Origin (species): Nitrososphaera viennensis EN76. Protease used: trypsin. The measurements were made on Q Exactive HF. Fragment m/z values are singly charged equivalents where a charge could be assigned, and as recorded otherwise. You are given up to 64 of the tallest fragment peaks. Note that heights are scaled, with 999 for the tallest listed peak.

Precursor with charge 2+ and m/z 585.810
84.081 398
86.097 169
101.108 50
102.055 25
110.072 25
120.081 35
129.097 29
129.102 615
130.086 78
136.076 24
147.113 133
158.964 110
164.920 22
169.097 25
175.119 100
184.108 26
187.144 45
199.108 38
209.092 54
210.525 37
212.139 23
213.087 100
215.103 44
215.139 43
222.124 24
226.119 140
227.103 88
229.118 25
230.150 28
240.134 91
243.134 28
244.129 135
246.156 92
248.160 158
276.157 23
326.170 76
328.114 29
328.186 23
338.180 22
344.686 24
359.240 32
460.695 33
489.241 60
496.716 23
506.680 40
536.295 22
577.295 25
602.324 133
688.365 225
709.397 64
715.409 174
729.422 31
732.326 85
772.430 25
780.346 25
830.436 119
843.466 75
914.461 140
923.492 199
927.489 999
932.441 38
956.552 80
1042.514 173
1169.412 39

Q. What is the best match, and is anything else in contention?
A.
* KDPDIINEAR, 99%

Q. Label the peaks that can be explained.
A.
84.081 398 imm. K-NH3
86.097 169 imm. L/I
101.108 50 a1
102.055 25 imm. E
110.072 25 none
120.081 35 none
129.097 29 none
129.102 615 none
130.086 78 none
136.076 24 none
147.113 133 none
158.964 110 none
164.920 22 none
169.097 25 none
175.119 100 y1
184.108 26 none
187.144 45 none
199.108 38 none
209.092 54 none
210.525 37 none
212.139 23 none
213.087 100 DP internal
215.103 44 none
215.139 43 none
222.124 24 none
226.119 140 b2-H2O
227.103 88 b2-NH3
229.118 25 DI internal
230.150 28 none
240.134 91 none
243.134 28 none
244.129 135 b2
246.156 92 y2
248.160 158 none
276.157 23 none
326.170 76 PDI internal
328.114 29 DPD internal
328.186 23 none
338.180 22 none
344.686 24 none
359.240 32 none
460.695 33 none
489.241 60 y4
496.716 23 none
506.680 40 none
536.295 22 none
577.295 25 prec-NH3^2
602.324 133 y5
688.365 225 none
709.397 64 none
715.409 174 y6
729.422 31 none
732.326 85 none
772.430 25 none
780.346 25 none
830.436 119 y7
843.466 75 none
914.461 140 none
923.492 199 none
927.489 999 y8
932.441 38 none
956.552 80 none
1042.514 173 y9
1169.412 39 none

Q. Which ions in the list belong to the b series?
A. b2.

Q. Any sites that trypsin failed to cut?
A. Yes, 1: after K1.